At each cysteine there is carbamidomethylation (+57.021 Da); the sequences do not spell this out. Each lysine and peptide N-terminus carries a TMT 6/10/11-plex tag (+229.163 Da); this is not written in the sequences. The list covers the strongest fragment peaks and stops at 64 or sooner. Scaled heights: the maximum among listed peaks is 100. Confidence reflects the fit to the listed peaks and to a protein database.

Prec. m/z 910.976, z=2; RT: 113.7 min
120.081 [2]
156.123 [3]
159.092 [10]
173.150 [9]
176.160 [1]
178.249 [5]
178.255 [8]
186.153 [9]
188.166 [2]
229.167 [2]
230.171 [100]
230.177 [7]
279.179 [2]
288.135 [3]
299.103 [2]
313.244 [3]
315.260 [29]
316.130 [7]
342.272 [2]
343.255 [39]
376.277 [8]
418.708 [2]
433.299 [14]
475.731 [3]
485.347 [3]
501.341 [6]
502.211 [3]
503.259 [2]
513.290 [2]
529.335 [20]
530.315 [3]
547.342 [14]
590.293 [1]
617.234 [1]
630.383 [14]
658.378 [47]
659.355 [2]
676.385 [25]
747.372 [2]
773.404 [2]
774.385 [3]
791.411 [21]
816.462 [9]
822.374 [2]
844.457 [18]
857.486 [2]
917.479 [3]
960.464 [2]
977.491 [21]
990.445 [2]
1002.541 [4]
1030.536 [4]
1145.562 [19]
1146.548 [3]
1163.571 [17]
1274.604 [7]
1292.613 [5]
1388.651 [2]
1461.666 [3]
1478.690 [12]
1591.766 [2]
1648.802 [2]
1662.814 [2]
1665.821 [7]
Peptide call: IWEWWDENGK
Posterior probability: 99%
Other candidates: none close
Elemental formula: C81[13C]8H123N17[15N]2O22 | Monoisotopic mass: 1819.9299 Da | Intensity explained: 84% | Bonds covered: 9 of 9 | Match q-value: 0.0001 | Precursor neutral mass: 1819.937 Da | Residues the ladder does not order: none
Fragment annotation: 159.092 (imm W), 230.171 (tag ion), 288.135 (internal WE-CO), 315.260 (a1), 316.130 (internal WE), 343.255 (b1), 376.277 (y1), 433.299 (y2), 501.341 (a2), 502.211 (internal WEW), 529.335 (b2), 530.315 (y3-NH3), 547.342 (y3), 617.234 (internal EWWD), 630.383 (a3), 658.378 (b3), 659.355 (y4-NH3), 676.385 (y4), 773.404 (y5-H2O), 774.385 (y5-NH3), 791.411 (y5), 816.462 (a4), 844.457 (b4), 960.464 (y6-NH3), 977.491 (y6), 1002.541 (a5), 1030.536 (b5), 1145.562 (b6), 1146.548 (y7-NH3), 1163.571 (y7), 1274.604 (b7), 1292.613 (y8), 1388.651 (b8), 1461.666 (y9-NH3), 1478.690 (y9)

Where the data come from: Derived from Desulfitobacterium hafniense DCB-2. Experimental condition: strain: DCB-2; material: cells; extract: OFF-Gel peptide fraction; fraction: 01. The peptides result from digestion with trypsin. The fragmentation method was HCD, and the measurements were made on Orbitrap Fusion Lumos.